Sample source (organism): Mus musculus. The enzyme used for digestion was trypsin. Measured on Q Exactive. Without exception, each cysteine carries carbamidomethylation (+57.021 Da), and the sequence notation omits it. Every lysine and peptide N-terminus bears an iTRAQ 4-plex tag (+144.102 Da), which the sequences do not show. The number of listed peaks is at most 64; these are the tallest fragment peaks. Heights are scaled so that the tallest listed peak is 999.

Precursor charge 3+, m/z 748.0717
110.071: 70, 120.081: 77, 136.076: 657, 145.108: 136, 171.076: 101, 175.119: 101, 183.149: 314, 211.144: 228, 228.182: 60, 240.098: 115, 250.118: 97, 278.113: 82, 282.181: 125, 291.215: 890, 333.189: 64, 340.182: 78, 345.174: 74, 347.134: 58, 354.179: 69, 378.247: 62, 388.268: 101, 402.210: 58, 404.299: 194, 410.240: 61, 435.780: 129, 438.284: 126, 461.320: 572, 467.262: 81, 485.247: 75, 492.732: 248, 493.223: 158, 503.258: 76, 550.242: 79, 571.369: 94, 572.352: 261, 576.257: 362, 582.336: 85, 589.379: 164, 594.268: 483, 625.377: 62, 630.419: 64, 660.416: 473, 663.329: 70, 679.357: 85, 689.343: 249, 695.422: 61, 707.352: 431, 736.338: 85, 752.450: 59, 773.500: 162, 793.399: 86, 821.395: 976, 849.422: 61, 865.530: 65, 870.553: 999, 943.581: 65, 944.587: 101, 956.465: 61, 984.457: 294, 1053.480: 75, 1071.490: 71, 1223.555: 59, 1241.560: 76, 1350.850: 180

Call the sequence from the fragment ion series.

The precursor at m/z 748.0717, charge 3+, has a neutral mass of 2241.193 Da.

y ladder (C-terminus first), start = water + proton (19.018):
y1 291.215: +272.197 = K(+144.10)
y2 404.299: +113.084 = L/I
y3 461.320: +57.021 = G
y4 589.379: +128.059 = Q
y5 660.416: +71.037 = A
y6 773.500: +113.084 = L/I
y7 870.553: +97.053 = P
MH+ exceeds the last y ion by 1371.65, corresponding to a stretch that the mass alone does not identify

b-ion series, N-terminus onward, starting at 1.007 (a proton):
b2 333.189: +332.182 = a gap consistent with G + M, or S + T, after taking off the terminal +144.10
b3 493.223: +160.034 = C(+57.02)
b4 594.268: +101.045 = T
b5 707.352: +113.084 = L/I
b6 821.395: +114.043 = N
b7 984.457: +163.062 = Y
b8 1071.490: +87.033 = S

b 1071.490 plus y 870.553 differs from the neutral mass plus two protons by 301.16 = a stretch that the mass alone does not identify

Partial sequence: (332.182 Da)CTLNYS(301.16 Da)PLAQGLK. L = Leu or Ile.

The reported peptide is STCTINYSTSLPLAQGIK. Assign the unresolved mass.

Gap 332.182 -> (itraq4)-ST (332.182)
Gap 301.16 -> TSL (301.164)
Total: 2241.192 Da calculated, 2241.193 Da from the precursor.

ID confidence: 0.99
Annotated peaks: 136.076 imm. Y, 145.108 cleaved tag, 183.149 int. LP-CO, 211.144 int. LP, 250.118 int. NY-CO, 278.113 int. NY, 282.181 int. PLA, 291.215 y1+, 333.189 b2+, 404.299 y2+, 410.240 int. PLAQ, 435.780 y7++, 461.320 y3+, 467.262 int. PLAQG, 493.223 b3+, 571.369 y4-H2O+, 572.352 y4-NH3+, 576.257 b4-H2O+, 589.379 y4+, 594.268 b4+, 660.416 y5+, 679.357 a5+, 689.343 b5-H2O+, 707.352 b5+, 773.500 y6+, 793.399 a6+, 821.395 b6+, 870.553 y7+, 956.465 a7+, 984.457 b7+, 1053.480 b8-H2O+, 1071.490 b8+, 1241.560 b10-H2O+